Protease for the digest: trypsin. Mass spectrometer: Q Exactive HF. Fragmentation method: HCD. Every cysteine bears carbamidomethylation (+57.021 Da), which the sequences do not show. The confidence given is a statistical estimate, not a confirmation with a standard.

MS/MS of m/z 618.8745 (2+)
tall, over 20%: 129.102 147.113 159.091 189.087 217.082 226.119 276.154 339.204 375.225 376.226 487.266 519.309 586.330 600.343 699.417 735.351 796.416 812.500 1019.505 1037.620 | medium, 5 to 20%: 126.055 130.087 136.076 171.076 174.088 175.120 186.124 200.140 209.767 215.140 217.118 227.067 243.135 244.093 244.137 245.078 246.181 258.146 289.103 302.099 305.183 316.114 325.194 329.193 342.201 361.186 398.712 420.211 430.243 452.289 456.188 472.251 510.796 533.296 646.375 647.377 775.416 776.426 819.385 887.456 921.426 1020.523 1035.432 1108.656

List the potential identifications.
KAPQILVGTPGR
Confidence: confident

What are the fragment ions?
y10++ = 519.31; y5+ = 487.27; y7+ = 699.42; y8+ = 812.50; y6+ = 586.33; y10+ = 1037.62; PQI internal = 339.20; PQIL internal = 452.29; y11+ = 1108.66; b2+ = 200.14; VGT internal = 258.15; y3+ = 329.19; y10-NH3++ = 510.80; y4+ = 430.24; y1+ = 175.12
Probable co-eluting peptide: SEDQELLDASK [z=2] - y1+ = 147.11; b2+ = 217.08; y3+ = 305.18; y4+ = 420.21; y5+ = 533.30; y6+ = 646.38